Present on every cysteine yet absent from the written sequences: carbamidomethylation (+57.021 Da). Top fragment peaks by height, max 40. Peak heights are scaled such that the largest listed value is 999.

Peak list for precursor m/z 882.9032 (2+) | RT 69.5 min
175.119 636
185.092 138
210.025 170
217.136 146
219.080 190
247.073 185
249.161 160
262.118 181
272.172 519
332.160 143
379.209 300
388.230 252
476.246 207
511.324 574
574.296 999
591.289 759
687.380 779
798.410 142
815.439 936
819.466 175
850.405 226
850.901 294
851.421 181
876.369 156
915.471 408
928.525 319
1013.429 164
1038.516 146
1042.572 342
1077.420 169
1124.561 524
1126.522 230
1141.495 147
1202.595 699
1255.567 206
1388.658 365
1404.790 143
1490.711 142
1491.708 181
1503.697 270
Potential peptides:
* FNDGECNIQLGENVR (99%)
PTMs: only the fixed ones
Molecular formula: C72H113N23O27S
Error: +1.2 ppm
Share of listed intensity explained: 46%
Bonds covered: 10 of 14
Residues the ladder does not order: F1-N2, G4-E5, G11-E12, N13-V14
Assigned peaks:
ion	m/z
y(5)	574.296
y(7)	815.439
y(6)	687.380
y(10)	1202.595
y(1)	175.119
y(12)	1388.658
y(9)	1042.572
y(8)	928.525
y(13)	1503.697
y(3)	388.230
b(2)	262.118
y(7)-NH3	798.410

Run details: Protease used: trypsin. What were the spectra measured on? Q Exactive.